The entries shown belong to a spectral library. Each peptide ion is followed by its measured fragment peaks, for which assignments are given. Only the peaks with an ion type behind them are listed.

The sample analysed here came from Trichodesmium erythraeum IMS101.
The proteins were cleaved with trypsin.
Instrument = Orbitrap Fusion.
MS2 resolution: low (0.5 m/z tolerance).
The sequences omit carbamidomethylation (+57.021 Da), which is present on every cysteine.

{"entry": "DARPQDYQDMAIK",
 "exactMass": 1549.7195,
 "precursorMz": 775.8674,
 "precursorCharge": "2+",
 "ions": [[1376.6, 8, "a12"], [1292.3, 11, "b11 M+1"], [1291.5, 38, "b11"], [1220.5, 22, "b10"], [1208.5, 9, "y10"], [1090.5, 43, "b9 M+1"], [1089.4, 100, "b9"], [974.4, 10, "b8"], [683.2, 19, "b6"], [568.3, 22, "b5"], [462.4, 8, "y4"], [343.1, 20, "b3"], [260.2, 22, "y2"], [147.1, 11, "y1"], [130.1, 13, "y1-NH3"]]}
Assignment confidence: 0.99

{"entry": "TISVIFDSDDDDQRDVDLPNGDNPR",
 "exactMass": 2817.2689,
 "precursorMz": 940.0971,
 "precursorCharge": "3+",
 "ions": [[1303.0, 45, "y23^2"], [1259.0, 16, "y22^2"], [1209.9, 62, "y21^2"], [1200.5, 9, "y21-H2O^2"], [1153.4, 97, "y20^2"], [1144.5, 9, "y20-NH3^2 or y20-H2O^2"], [1096.5, 18, "y10"], [1079.4, 20, "y19^2"], [1022.4, 51, "y18^2"], [921.4, 17, "y16^2"], [883.5, 21, "y8 M+1"], [882.4, 100, "y8"], [863.4, 21, "b8 or y15^2"], [805.9, 36, "y14^2"], [770.3, 12, "y7 M+1"], [769.4, 32, "y7"], [748.3, 70, "y13^2"], [739.4, 17, "y13-H2O^2"], [401.2, 11, "b4"], [386.2, 38, "y3"], [383.2, 24, "b4-H2O"], [369.1, 10, "y3-NH3"], [302.2, 21, "b3"], [284.1, 52, "b3-H2O"], [272.2, 13, "y2"], [215.1, 30, "b2"], [187.1, 68, "a2"]]}
Assignment confidence: 0.99

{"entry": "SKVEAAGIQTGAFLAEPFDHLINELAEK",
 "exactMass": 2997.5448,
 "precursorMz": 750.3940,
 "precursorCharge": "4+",
 "ions": [[1426.7, 38, "b27^2"], [1425.7, 35, "y12"], [1181.5, 18, "y10"], [1067.5, 19, "y9 M+1"], [1066.5, 27, "y9"], [1026.4, 25, "b11-NH3 M+1"], [1025.5, 33, "b11-NH3"], [943.9, 13, "y16^2"], [929.5, 21, "y8"], [884.5, 14, "b9"], [870.4, 25, "y15^2"], [817.4, 15, "y7 M+1"], [816.4, 25, "y7"], [813.4, 36, "y14^2"], [757.3, 19, "b8 M+1"], [756.4, 36, "b8"], [728.4, 15, "a8 or b21^3"], [723.4, 15, "b15^2"], [713.3, 100, "y12^2"], [703.3, 29, "y6"], [644.3, 16, "b7 M+1"], [643.3, 43, "b7"], [589.3, 12, "y5"], [586.3, 15, "b6"], [460.2, 29, "y4"], [442.2, 16, "y4-H2O"], [347.2, 20, "y3"], [329.2, 17, "y3-H2O"], [276.2, 21, "y2"], [216.1, 12, "b2"]]}
Assignment confidence: 0.99